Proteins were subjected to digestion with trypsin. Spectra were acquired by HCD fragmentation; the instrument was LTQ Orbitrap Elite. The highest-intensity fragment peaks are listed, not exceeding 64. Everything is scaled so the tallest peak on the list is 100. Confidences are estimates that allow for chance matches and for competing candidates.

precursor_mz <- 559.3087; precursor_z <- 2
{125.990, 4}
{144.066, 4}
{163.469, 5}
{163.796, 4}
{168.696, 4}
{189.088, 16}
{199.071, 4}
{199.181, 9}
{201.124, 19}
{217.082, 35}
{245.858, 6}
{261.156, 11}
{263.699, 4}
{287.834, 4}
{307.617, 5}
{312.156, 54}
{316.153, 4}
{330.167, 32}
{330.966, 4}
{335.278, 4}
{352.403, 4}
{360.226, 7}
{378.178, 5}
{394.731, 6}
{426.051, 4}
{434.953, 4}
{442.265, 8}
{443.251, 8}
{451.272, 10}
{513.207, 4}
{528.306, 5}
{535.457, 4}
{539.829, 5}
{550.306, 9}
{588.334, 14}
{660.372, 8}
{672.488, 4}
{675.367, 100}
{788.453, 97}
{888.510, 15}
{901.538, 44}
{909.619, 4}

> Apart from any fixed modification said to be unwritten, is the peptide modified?
Yes. Reportable: succinylation on K6.

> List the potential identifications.
DTLLSK[Succinyl]VNK
Confidence: 85%

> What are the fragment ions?
- 261.156: y2
- 360.226: y3
- 588.334: y4
- 675.367: y5
- 788.453: y6
- 394.731: y6++
- 901.538: y7
- 451.272: y7++
- 217.082: b2
- 330.167: b3
- 443.251: b4
- 442.265: y7-H2O++
- 199.071: b2-H2O
- 312.156: b3-H2O
- 189.088: a2
- 550.306: precursor-H2O++
- 201.124: internal LS
- 316.153: internal SK[Succinyl]
- 528.306: internal LSK[Succinyl]V

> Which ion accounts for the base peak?
Assignment for m/z 675.367: y5, i.e. the last 5 residues (SKVNK), charge 1+.